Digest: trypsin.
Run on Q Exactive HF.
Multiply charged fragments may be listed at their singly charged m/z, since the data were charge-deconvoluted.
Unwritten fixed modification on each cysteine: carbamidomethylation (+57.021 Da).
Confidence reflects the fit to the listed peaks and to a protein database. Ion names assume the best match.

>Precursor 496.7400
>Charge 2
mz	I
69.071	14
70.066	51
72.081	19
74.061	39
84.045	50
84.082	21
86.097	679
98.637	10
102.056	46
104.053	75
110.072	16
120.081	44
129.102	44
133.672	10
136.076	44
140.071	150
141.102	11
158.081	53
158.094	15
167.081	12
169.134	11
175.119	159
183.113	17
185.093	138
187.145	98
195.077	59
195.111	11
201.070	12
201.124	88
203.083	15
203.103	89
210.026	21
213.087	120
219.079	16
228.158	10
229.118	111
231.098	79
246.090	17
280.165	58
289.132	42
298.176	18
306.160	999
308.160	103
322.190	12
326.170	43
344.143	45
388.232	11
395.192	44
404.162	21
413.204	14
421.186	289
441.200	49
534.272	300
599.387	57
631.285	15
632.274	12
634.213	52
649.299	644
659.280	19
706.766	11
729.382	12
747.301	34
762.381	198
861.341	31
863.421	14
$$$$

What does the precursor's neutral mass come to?
991.465 Da, i.e. (m/z − 1.00728) × 2.

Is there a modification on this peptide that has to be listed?
None.

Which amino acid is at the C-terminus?
Arginine (R).

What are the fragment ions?
175.119 → y1 +R
306.160 → y2 +M
421.186 → y3 +D
534.272 → y4 +I
649.299 → y5 +D
762.381 → y6 +I
863.421 → y7 +T
231.098 → b2 +ET
158.094 → y1-NH3
289.132 → y2-NH3
404.162 → y3-NH3
631.285 → y5-H2O
632.274 → y5-NH3
213.087 → b2-H2O
326.170 → b3-H2O
441.200 → b4-H2O
102.056 → a1
203.103 → a2
201.124 → ID-CO internal
229.118 → ID internal
344.143 → DID internal
74.061 → T immonium
84.045 → E-H2O immonium
86.097 → L/I immonium
104.053 → M immonium

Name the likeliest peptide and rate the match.
ETIDIDMR, secure, 99%